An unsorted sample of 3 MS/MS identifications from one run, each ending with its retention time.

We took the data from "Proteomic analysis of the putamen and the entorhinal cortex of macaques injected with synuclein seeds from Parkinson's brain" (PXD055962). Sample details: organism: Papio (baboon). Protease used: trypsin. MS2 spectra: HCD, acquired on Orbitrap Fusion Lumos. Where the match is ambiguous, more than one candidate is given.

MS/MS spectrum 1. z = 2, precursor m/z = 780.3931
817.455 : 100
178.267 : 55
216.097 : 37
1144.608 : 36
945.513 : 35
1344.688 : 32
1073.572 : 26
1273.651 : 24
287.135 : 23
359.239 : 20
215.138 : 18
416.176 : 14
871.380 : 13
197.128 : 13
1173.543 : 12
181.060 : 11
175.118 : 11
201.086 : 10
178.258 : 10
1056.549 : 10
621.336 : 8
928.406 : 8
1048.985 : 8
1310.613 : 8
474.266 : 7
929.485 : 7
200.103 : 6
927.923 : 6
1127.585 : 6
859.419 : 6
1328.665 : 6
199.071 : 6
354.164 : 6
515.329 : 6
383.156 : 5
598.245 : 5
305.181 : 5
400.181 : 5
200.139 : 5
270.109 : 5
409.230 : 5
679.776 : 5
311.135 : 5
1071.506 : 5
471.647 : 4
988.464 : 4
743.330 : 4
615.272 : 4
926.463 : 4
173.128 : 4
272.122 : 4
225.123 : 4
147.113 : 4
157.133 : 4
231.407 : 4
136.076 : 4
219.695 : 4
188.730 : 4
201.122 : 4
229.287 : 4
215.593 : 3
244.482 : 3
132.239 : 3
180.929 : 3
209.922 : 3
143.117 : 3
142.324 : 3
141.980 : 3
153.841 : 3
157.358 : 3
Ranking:
  SQAEAQQPVFDALR: high
Ion assignments: 175.118 = y1 | 197.128 = int(PV) | 199.071 = b2-NH3 | 200.103 = int(QA) | 201.086 = int(AE) | 216.097 = b2 | 270.109 = b3-NH3 | 272.122 = int(AEA) | 287.135 = b3 | 359.239 = y3 | 400.181 = int(QAEA) | 409.230 = y7++ | 416.176 = b4 | 474.266 = y4 | 598.245 = b6-NH3 | 615.272 = b6 | 621.336 = y5 | 743.330 = b7 | 817.455 = y7 | 945.513 = y8 | 1056.549 = y9-NH3 | 1073.572 = y9 | 1127.585 = y10-NH3 | 1144.608 = y10 | 1273.651 = y11 | 1344.688 = y12
RT (min): 49.5

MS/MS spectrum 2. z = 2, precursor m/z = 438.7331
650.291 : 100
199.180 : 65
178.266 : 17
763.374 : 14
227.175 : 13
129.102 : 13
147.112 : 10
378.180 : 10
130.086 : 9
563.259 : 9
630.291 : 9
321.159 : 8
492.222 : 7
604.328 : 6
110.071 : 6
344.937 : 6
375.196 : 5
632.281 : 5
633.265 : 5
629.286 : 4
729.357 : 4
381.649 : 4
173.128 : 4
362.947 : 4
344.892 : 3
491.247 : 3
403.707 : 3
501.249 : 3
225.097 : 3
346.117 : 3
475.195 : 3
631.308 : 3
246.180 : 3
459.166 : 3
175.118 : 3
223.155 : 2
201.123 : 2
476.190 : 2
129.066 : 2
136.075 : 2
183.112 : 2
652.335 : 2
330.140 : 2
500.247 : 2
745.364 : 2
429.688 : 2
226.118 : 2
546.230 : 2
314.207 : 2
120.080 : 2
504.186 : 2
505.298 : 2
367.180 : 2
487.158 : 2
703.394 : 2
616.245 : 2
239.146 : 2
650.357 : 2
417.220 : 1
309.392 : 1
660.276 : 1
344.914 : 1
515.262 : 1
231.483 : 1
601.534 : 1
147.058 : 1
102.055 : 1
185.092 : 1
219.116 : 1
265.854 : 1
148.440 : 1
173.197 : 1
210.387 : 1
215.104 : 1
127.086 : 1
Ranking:
  LISAQGC[Carbamidomethyl]K: high
Ion assignments: 129.102 = y1-H2O | 130.086 = y1-NH3 | 147.112 = y1 | 173.128 = int(IS-CO) | 183.112 = int(IS-H2O) | 199.180 = a2 | 201.123 = int(IS) | 227.175 = b2 | 314.207 = b3 | 346.117 = int(QGC[Carbamidomethyl]) | 475.195 = y4-NH3 | 492.222 = y4 | 546.230 = y5-NH3 | 563.259 = y5 | 632.281 = y6-H2O | 633.265 = y6-NH3 | 650.291 = y6 | 745.364 = y7-H2O | 763.374 = y7
RT (min): 19.3

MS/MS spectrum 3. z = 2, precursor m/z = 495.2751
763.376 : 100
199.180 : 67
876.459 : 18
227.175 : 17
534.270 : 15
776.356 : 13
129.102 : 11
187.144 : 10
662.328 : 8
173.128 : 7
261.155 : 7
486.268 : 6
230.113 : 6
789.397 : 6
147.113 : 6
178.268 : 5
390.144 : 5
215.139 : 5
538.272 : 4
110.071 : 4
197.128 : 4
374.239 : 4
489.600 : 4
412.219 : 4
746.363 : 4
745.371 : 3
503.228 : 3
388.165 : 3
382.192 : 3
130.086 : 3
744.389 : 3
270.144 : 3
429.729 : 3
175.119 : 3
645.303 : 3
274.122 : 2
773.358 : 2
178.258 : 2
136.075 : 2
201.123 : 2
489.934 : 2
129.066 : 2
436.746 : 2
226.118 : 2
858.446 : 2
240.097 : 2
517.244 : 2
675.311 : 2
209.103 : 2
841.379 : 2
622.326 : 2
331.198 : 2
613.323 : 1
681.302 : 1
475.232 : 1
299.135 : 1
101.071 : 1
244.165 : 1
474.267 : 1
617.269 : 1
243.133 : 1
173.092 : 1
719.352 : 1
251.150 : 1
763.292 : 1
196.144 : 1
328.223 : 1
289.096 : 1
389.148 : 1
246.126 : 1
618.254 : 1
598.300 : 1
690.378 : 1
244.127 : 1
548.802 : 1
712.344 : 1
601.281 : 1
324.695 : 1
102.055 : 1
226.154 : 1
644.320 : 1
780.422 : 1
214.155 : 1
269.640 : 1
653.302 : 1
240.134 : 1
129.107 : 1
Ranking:
  IITQC[Carbamidomethyl]LNK: high
Ion assignments: 101.071 = Q immonium | 129.102 = y1-H2O | 130.086 = y1-NH3 | 147.113 = y1 | 187.144 = int(IT-CO) | 197.128 = int(IT-H2O) | 199.180 = a2 | 215.139 = int(IT) | 227.175 = b2 | 230.113 = int(TQ) | 244.127 = y2-NH3 | 246.126 = int(C[Carbamidomethyl]L-CO) | 261.155 = y2 | 274.122 = int(C[Carbamidomethyl]L) | 289.096 = int(QC[Carbamidomethyl]) | 328.223 = b3 | 374.239 = y3 | 382.192 = y6++ | 388.165 = int(C[Carbamidomethyl]LN) | 390.144 = int(TQC[Carbamidomethyl]) | 429.729 = y7-H2O++ | 486.268 = p-H2O++ | 503.228 = int(ITQC[Carbamidomethyl]) | 517.244 = y4-NH3 | 534.270 = y4 | 598.300 = b5-H2O | 645.303 = y5-NH3 | 662.328 = y5 | 745.371 = y6-H2O | 763.376 = y6 | 858.446 = y7-H2O | 876.459 = y7
RT (min): 27.9